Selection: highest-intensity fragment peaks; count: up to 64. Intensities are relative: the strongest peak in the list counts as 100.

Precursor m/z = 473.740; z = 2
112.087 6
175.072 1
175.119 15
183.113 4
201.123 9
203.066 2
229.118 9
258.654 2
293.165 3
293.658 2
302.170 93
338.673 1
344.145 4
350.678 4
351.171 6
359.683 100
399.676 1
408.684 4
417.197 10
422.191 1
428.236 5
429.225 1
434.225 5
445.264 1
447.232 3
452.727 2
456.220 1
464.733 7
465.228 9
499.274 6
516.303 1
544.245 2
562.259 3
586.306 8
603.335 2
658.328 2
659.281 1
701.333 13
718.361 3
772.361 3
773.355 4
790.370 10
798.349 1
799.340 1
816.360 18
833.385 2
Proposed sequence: LDDSANRR - 99%
Modified residues: none | Protein's organism: Homo sapiens | Precursor neutral mass: 945.465 Da | Specificity: one end was not made by the enzyme
Interpreted peaks:
112.087 6 R-NH3 immonium
175.072 1 internal-DS-CO
175.119 15 y1
183.113 4 ?
201.123 9 a2
203.066 2 internal-DS
229.118 9 b2
258.654 2 y4++
293.165 3 y5-H2O++
293.658 2 y5-NH3++
302.170 93 y5++
338.673 1 ?
344.145 4 b3
350.678 4 y6-H2O++
351.171 6 y6-NH3++
359.683 100 y6++
399.676 1 ?
408.684 4 y7-NH3++
417.197 10 y7++
422.191 1 ?
428.236 5 y3-NH3
429.225 1 ?
434.225 5 ?
445.264 1 y3
447.232 3 ?
452.727 2 ?
456.220 1 ?
464.733 7 parent-H2O++
465.228 9 parent-NH3++
499.274 6 y4-NH3
516.303 1 y4
544.245 2 ?
562.259 3 ?
586.306 8 y5-NH3
603.335 2 y5
658.328 2 ?
659.281 1 ?
701.333 13 y6-NH3
718.361 3 y6
772.361 3 b7
773.355 4 ?
790.370 10 ?
798.349 1 ?
799.340 1 ?
816.360 18 y7-NH3
833.385 2 y7

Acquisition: Organism(s): Homo sapiens. Protease: trypsin. Acquired on Q Exactive with HCD.